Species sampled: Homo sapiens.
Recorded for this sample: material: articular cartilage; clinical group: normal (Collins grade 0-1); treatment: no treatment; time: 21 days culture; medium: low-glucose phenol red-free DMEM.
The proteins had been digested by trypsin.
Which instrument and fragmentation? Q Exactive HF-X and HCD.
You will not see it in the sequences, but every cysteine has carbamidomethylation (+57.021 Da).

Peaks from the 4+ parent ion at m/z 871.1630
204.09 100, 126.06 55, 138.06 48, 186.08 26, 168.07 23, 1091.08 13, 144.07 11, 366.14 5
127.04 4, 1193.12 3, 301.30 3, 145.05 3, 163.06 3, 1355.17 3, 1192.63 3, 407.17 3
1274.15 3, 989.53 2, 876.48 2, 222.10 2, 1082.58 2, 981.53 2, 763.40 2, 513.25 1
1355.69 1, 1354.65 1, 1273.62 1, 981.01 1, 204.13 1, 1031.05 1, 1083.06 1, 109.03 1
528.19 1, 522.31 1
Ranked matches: no peptide assigned
Neutral mass: 3480.623 Da